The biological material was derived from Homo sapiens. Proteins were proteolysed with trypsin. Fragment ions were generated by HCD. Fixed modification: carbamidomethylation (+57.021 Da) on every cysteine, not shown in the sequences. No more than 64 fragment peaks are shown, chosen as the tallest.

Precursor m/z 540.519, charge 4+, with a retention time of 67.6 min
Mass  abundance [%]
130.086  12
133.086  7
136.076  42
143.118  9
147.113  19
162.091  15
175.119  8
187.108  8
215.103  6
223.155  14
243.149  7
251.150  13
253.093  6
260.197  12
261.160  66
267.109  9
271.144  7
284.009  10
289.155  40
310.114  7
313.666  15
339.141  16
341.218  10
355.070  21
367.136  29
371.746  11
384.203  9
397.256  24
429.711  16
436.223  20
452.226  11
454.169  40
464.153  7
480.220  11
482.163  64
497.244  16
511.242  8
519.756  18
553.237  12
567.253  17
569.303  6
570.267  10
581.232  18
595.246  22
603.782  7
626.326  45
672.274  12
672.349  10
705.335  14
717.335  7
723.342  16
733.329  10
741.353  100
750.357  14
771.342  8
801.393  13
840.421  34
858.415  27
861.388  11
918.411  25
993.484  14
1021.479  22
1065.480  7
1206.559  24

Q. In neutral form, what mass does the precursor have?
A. 2158.047 Da [(m/z − 1.00728) × 4].

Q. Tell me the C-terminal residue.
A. It is lysine (K).

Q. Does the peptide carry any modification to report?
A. Affirmative: acetylation on the N-terminus.

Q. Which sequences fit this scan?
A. [Acetyl]-VFFVHEGYQGLVDGGDHIK
Estimated confidence: 99%

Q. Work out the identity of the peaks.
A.
147.113: y1+
260.197: y2+
397.256: y3+
569.303: y5+
626.326: y6+
313.666: y6++
741.353: y7+
840.421: y8+
289.155: b2+
436.223: b3+
672.349: b5+
801.393: b6+
858.415: b7+
429.711: b7++
1021.479: b8+
511.242: b8++
1206.559: b10+
603.782: b10++
130.086: y1-NH3+
723.342: y7-H2O+
271.144: b2-H2O+
261.160: a2+
993.484: a8+
187.108: VD-CO internal
215.103: VD internal
223.155: HI-CO internal
251.150: HI internal
253.093: DH internal
267.109: HE internal
310.114: GDH internal
367.136: GGDH internal
384.203: FVH internal
136.076: immonium Y

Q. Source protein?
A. ATP-dependent 6-phosphofructokinase, muscle type (PFKM, P08237), residues 48 to 66.

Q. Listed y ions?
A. y1, y2, y3, y5, y6, y7 and y8.

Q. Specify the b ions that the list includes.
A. b2, b3, b5, b6, b7, b8 and b10.

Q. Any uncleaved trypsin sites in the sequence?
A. None.